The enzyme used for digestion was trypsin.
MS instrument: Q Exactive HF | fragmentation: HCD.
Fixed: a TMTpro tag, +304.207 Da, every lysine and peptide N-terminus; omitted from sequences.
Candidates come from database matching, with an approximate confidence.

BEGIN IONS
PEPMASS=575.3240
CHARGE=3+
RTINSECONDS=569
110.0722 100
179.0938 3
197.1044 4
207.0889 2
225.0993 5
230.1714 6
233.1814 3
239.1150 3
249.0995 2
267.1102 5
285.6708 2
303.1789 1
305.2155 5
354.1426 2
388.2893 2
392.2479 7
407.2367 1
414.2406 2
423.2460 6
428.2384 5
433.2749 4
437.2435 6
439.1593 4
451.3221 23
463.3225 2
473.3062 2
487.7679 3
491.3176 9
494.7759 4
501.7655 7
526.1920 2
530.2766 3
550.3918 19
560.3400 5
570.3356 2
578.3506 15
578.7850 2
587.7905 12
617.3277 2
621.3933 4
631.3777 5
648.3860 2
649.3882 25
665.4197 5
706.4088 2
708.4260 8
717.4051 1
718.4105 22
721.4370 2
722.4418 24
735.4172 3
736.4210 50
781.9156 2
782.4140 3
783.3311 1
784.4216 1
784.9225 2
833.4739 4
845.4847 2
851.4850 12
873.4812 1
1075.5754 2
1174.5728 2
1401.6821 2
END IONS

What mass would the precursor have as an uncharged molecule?
The expression (m/z − 1.00728) × 3 evaluates to 1722.950 Da.

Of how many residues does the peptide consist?
11 residues long.

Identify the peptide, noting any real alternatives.
* SVSASHEGDVK: 99%

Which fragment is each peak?
immonium H	110.0722
internal SH-CO	197.1044
internal SH-H2O	207.0889
internal SH	225.0993
internal HE-CO	239.1150
internal HE-H2O	249.0995
internal HE	267.1102
cleaved tag	305.2155
internal SHE	354.1426
b1	392.2479
b6-H2O^2	428.2384
b6^2	437.2435
internal HEGD	439.1593
y1	451.3221
a2	463.3225
b2-H2O	473.3062
b2	491.3176
y6^2	494.7759
b7^2	501.7655
b8^2	530.2766
y2	550.3918
b3-H2O	560.3400
b3	578.3506
b9-H2O^2	578.7850
b9^2	587.7905
y9^2	617.3277
a4	621.3933
b4-H2O	631.3777
b4	649.3882
y3	665.4197
a5	708.4260
b5-H2O	718.4105
y4	722.4418
b5	736.4210
y5-H2O	833.4739
a6	845.4847
y5	851.4850
b6	873.4812
y7	1075.5754
b9	1174.5728

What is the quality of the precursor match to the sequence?
Expected m/z 575.3205; deviation +6.0 ppm.

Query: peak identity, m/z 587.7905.
At m/z 587.7905 the ion is b9^2, which denotes the first 9 residues (SVSASHEGD), charge 2+.

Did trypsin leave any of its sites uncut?
No missed cleavages.